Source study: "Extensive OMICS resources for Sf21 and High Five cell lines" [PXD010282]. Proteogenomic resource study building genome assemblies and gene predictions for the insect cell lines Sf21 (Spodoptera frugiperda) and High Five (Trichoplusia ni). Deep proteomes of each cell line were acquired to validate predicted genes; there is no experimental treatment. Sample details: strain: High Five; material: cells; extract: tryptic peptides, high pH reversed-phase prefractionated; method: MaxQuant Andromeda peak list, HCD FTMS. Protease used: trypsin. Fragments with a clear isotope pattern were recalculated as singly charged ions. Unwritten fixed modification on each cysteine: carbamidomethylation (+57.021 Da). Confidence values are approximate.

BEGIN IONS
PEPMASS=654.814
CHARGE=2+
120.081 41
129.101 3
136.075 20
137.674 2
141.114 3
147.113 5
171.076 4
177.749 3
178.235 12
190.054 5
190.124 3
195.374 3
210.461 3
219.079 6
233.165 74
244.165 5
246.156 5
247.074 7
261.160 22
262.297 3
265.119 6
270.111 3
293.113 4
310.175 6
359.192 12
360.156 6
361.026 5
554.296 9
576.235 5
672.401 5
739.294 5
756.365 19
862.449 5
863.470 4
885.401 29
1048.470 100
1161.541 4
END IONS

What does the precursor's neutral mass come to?
Multiplying (m/z − 1.00728) by 2 gives a neutral mass of 1307.613 Da.

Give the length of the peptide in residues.
It has 10 residues.

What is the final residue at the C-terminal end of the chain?
K (lysine).

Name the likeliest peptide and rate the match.
FIYESDMLYK (confidence 99%)

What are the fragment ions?
1048.47: y8+, 233.17: a2+, 120.08: imm F, 885.40: y7+, 261.16: b2+, 136.08: imm Y, 756.37: y6+, 554.30: y4+, 247.07: internal-DM, 265.12: internal-YE-CO, 219.08: internal-DM-CO, 310.18: y2+, 147.11: y1+, 293.11: internal-YE, 1161.54: y9+, 129.10: y1-H2O+